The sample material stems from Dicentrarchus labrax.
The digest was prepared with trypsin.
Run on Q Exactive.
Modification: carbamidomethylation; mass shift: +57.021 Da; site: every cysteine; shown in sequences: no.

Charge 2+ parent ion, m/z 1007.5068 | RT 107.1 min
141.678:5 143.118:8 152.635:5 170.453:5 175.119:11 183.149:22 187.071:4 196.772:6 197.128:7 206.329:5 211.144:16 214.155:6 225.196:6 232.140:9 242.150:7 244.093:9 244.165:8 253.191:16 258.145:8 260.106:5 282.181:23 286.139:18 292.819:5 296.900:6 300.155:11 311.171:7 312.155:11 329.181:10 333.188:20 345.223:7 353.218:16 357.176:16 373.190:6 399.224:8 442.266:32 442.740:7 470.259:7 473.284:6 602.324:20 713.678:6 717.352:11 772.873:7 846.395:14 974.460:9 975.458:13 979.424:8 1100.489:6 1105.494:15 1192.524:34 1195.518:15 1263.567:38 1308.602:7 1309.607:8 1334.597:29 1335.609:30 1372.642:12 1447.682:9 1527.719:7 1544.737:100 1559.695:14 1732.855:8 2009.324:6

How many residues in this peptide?
The peptide is 19 residues long.

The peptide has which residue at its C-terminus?
R, that is, arginine.

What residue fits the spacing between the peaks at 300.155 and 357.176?
Observed difference: 57.021. Matching residue: glycine (G). Residue mass: 57.021.

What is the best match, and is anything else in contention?
LADGLPLAASMQEDEQLGR
Confidence: 0.90

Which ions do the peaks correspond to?
- y14, 1544.737
- y11, 1263.567
- y10, 1192.524
- a5, 442.266
- y12 iso1, 1335.609
- y12, 1334.597
- int(PLA), 282.181
- int(LP-CO), 183.149
- y5, 602.324
- int(DGL), 286.139
- int(LP), 211.144
- b4, 357.176
- int(PLAA), 353.218
- y9, 1105.494
- y7, 846.395
- y6, 717.352
- y1, 175.119
- b3, 300.155
- a4, 329.181
- y8, 974.460
- y2, 232.140
- int(ADG), 244.093
- y13, 1447.682
- y14²⁺, 772.873
- int(QL), 242.150
- y14-NH3, 1527.719
- b5, 470.259
- y3, 345.223
- y4, 473.284
- int(QL-CO), 214.155
- int(MQ), 260.106
- int(AD), 187.071

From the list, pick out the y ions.
y1, y2, y3, y4, y5, y6, y7, y8, y9, y10, y11, y12, y13 and y14.

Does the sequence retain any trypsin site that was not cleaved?
No site was missed.